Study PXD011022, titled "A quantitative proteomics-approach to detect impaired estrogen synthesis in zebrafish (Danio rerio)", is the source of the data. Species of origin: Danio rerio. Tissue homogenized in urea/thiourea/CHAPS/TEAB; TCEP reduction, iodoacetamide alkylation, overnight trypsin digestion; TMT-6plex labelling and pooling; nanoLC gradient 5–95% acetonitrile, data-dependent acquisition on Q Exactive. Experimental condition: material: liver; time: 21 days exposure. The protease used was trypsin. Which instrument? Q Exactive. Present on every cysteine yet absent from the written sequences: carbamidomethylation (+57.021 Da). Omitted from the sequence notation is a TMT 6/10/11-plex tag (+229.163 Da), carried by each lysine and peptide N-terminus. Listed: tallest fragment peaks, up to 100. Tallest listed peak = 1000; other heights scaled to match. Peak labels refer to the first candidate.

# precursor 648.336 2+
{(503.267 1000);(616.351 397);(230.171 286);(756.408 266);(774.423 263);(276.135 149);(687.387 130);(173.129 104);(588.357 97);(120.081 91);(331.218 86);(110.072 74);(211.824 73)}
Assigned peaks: imm. F 120.081 | whole tag 230.171 | y2-H2O 276.135 | b1 331.218 | b3 503.267 | a4 588.357 | b4 616.351 | b5 687.387 | b6-H2O 756.408 | b6 774.423
Candidate: TGDIASLDQF (very high, 99%)
Calculated monoisotopic mass: 1294.6608 Da
Cleavages seen: 5 of 9
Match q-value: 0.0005
From protein: Medium-chain acyl-CoA ligase ACSF2, mitochondrial (acsf2, Q0P4F7)
Position in protein: 482-491
Protein's organism: Danio rerio
Observed mass: 1294.657 Da
Order not fixed by the main ion series: G2-D3, L7-F10